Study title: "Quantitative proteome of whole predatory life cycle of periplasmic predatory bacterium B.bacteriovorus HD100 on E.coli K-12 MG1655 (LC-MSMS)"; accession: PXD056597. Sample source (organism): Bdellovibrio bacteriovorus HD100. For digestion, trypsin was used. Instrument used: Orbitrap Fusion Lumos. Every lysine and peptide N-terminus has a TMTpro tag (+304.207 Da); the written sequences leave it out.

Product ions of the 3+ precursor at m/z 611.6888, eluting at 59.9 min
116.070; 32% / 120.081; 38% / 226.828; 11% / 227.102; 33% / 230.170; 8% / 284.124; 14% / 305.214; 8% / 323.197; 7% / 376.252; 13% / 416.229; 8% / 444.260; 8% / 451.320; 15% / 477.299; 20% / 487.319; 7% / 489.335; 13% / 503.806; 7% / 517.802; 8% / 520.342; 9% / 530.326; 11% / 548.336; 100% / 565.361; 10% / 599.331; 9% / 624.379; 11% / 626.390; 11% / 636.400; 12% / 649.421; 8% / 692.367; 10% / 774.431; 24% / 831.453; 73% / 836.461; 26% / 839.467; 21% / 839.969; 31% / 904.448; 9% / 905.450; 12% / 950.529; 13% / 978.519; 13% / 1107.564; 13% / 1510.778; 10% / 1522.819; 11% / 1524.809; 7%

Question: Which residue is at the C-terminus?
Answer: That is lysine (K).

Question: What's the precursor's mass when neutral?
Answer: 1832.045 Da; that is (m/z − 1.00728) times 3.

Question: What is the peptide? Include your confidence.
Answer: RPLSEFYANK, probability 99%

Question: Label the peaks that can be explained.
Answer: [(120.08, "imm F"), (305.21, "cleaved tag"), (451.32, "y1+"), (517.80, "b6++"), (548.34, "y2-NH3+"), (565.36, "y2+"), (599.33, "b7++"), (636.40, "y3+")]
Probable co-eluting peptide: ATAPEGFEP (2+, m/z 611.82): y1+ 116.07, b2+ 477.30, b5+ 774.43, b6+ 831.45, b7+ 978.52, b8+ 1107.56